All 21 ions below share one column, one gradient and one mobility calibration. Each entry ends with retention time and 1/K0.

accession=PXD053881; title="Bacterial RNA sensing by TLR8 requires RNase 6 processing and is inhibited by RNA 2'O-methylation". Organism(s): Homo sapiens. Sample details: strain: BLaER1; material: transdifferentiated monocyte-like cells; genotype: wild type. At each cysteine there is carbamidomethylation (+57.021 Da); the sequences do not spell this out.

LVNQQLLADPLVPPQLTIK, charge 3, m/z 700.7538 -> 1/K0 0.918, RT 85.0 min
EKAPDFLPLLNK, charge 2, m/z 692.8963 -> 1/K0 0.960, RT 68.7 min
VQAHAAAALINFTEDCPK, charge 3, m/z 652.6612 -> 1/K0 0.864, RT 57.1 min
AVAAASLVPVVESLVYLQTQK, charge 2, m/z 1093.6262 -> 1/K0 1.293, RT 93.5 min
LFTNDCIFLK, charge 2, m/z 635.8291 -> 1/K0 0.937, RT 70.1 min
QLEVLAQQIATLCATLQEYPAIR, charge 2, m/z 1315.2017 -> 1/K0 1.374, RT 94.0 min
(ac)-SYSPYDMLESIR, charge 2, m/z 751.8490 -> 1/K0 0.984, RT 86.1 min
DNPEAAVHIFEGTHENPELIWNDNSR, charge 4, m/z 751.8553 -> 1/K0 0.960, RT 74.1 min
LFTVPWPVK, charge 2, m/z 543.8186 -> 1/K0 0.847, RT 78.8 min
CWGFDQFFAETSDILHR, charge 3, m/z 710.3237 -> 1/K0 0.947, RT 90.0 min
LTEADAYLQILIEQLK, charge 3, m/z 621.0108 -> 1/K0 0.886, RT 94.0 min
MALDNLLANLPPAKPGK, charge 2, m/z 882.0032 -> 1/K0 1.182, RT 76.9 min
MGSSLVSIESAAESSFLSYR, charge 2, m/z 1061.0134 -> 1/K0 1.163, RT 86.9 min
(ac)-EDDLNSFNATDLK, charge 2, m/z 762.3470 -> 1/K0 1.007, RT 63.5 min
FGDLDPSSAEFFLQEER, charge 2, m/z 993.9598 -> 1/K0 1.136, RT 83.5 min
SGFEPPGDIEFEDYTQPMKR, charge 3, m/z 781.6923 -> 1/K0 0.969, RT 70.5 min
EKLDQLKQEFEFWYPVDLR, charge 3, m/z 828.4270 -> 1/K0 0.947, RT 85.2 min
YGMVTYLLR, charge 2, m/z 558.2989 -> 1/K0 0.893, RT 68.4 min
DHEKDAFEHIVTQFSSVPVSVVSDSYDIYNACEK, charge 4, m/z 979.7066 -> 1/K0 0.980, RT 88.7 min
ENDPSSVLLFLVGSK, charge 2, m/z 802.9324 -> 1/K0 1.001, RT 89.7 min
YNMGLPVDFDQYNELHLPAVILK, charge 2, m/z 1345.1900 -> 1/K0 1.375, RT 89.0 min